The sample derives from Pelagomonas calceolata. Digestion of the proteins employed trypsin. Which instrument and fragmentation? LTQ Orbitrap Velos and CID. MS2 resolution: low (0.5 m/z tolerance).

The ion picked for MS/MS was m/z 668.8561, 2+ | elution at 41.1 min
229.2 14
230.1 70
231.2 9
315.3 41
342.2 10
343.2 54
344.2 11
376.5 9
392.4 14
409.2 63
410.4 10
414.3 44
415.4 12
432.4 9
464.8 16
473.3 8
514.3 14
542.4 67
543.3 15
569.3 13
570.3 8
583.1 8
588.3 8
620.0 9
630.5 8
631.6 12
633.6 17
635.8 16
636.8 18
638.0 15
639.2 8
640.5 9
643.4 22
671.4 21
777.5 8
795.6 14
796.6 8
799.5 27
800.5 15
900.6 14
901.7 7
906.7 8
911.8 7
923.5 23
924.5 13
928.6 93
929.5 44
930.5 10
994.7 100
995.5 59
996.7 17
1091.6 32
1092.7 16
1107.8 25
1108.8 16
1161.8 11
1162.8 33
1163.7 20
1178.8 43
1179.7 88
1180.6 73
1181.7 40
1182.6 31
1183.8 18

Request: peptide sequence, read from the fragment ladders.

Precursor m/z = 668.8561, charge = 2+, neutral mass = 1335.698 Da.

y-ion ladder, read starting at the C-terminus, from H2O plus a proton (19.018):
y? 409.2: +390.2 = an unread stretch
y? 923.5: +514.3 = an unread stretch
y? 994.7: +71.2 = A
The gap from the last y ion to the whole peptide (MH+) is 342.0, which corresponds to L/I with the terminal +229.16

b ions in order from the N-terminus, measured from a proton (1.007):
b1 343.2: +342.2 = L/I with the terminal +229.16
b2 414.3: +71.1 = A
b3 542.4: +128.1 = Q
b4 671.4: +129.0 = E
b5 799.5: +128.1 = Q
b6 928.6: +129.1 = E
b7 1091.6: +163.0 = Y
From: last b ion; to: whole peptide (MH+ - H2O); difference: 227.1 = possibly A + R, or L/I + N, or Q + V

What the steps support is (+229.16)-LAQEQEY{227.1}; they leave the rest open. Read L as L or I.

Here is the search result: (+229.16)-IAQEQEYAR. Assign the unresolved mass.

227.1 Da is AR, whose residues add up to 227.138.
The whole peptide comes to 1335.699 Da, against 1335.698 measured.

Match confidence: 99%
Fragment ions: [(229.2, "y2-NH3"), (315.3, "a1"), (343.2, "b1"), (409.2, "y3"), (410.4, "y3 isotope"), (414.3, "b2"), (415.4, "b2 isotope"), (514.3, "a3"), (542.4, "b3"), (543.3, "b3 isotope"), (643.4, "a4"), (671.4, "b4"), (777.5, "y6-H2O"), (799.5, "b5"), (800.5, "b5 isotope"), (900.6, "a6"), (923.5, "y7"), (924.5, "y7 isotope"), (928.6, "b6"), (929.5, "b6 isotope"), (994.7, "y8"), (995.5, "y8 isotope"), (1091.6, "b7"), (1092.7, "b7 isotope")]